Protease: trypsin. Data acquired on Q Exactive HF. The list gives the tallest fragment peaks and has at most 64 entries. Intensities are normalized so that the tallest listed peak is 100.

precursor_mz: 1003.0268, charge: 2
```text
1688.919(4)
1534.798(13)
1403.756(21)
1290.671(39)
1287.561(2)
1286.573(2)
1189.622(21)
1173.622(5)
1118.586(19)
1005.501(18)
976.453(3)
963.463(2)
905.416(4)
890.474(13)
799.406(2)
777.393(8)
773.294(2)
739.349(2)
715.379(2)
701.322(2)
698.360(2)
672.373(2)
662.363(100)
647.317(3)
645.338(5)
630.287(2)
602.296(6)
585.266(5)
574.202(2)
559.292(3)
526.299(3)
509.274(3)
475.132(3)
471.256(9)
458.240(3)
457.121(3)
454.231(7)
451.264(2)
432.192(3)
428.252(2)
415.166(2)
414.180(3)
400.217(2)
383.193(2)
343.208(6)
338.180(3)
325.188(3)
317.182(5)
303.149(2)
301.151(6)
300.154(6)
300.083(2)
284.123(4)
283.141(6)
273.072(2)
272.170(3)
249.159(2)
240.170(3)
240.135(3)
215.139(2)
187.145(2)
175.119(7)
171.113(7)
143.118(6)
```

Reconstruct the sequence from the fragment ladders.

Charge 2+ and m/z 1003.0268 put the neutral mass of the precursor at 2004.039 Da.

Start at 19.018 (water plus a proton) and follow the y series from the C-terminus:
y1 175.119: +156.101 = R
y2 338.180: +163.061 = Y
y3 451.264: +113.084 = L/I
y5 662.363: +211.099 = a gap consistent with N + P
y6 777.393: +115.030 = D
y7 890.474: +113.081 = L/I
y8 1005.501: +115.027 = D
y9 1118.586: +113.085 = L/I
y10 1189.622: +71.036 = A
y11 1290.671: +101.049 = T
y12 1403.756: +113.085 = L/I
y13 1534.798: +131.042 = M
Interval from the last y ion to the full peptide (MH+): 470.25 = a gap, left open

b fragments, read from the N-terminus, starting with one proton (1.007):
b2 171.113: +170.106 = a gap consistent with A + V, or G + L/I
b3 300.154: +129.041 = E
b4 471.256: +171.102 = K(+43.01)
b5 602.296: +131.040 = M
b6 715.379: +113.083 = L/I

Putting the steps together: <170.106>EK[Carbamyl]MLTALDLD<211.099>LYR. This is not a full sequence. L is written for L/I.

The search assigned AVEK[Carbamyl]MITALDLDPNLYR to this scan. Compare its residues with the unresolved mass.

AV accounts for the 170.106 gap (calc. 170.106).
PN accounts for the 211.099 gap (calc. 211.096).
Its calculated mass is 2004.035 Da, and the precursor gives 2004.039.

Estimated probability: 0.90
Annotated peaks: {"143.12": "a2", "171.11": "b2", "175.12": "y1", "187.15": "int(IT-28)", "215.14": "int(IT)", "283.14": "int(EK[Carbamyl]-18)", "300.15": "b3", "301.15": "int(EK[Carbamyl])", "303.15": "int(K[Carbamyl]M)", "325.19": "int(PNL)", "338.18": "y2", "400.22": "int(VEK[Carbamyl])", "414.18": "int(EK[Carbamyl]M-18)", "432.19": "int(EK[Carbamyl]M)", "451.26": "y3", "454.23": "b4-17", "471.26": "b4", "585.27": "b5-17", "602.30": "b5", "645.34": "y5-17", "662.36": "y5", "698.36": "b6-17", "715.38": "b6", "777.39": "y6", "799.41": "b7-17", "890.47": "y7", "1005.50": "y8", "1118.59": "y9", "1189.62": "y10", "1290.67": "y11", "1403.76": "y12", "1534.80": "y13"}